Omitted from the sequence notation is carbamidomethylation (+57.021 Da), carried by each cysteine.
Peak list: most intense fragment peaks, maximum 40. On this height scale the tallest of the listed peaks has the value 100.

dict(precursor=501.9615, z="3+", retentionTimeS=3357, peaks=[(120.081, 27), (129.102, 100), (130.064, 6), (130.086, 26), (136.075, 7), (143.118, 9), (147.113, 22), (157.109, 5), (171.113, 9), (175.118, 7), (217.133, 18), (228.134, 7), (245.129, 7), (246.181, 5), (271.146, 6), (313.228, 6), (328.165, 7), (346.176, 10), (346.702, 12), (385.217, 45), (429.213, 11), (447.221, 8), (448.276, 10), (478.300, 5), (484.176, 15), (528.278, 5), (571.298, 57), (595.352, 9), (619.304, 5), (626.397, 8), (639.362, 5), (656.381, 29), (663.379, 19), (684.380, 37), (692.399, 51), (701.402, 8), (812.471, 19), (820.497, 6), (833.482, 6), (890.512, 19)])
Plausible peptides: {"RLDWIKPFTTVK": 0.99}
PTMs: none
Elemental formula: C72H114N18O17
Calculated monoisotopic mass: 1502.8609 Da
Share of listed intensity explained: 71%
Cleavages seen: 8 of 11
Precursor neutral mass: 1502.863 Da
Peak assignments: Imm-F (120.081), y_1-H2O (129.102), y_1-NH3 (130.086), y_1 (147.113), PF-CO internal (217.133), PF internal (245.129), y_2 (246.181), PFT-H2O internal (328.165), PFT internal (346.176), y_6 2+ (346.702), b_3 (385.217), PFTT internal (447.221), y_4 (448.276), LDWI internal (528.278), b_4 (571.298), y_5 (595.352), b_5 (684.380), y_6 (692.399), b_6 (812.471), y_7 (820.497)

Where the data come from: The proteins underwent trypsin digestion.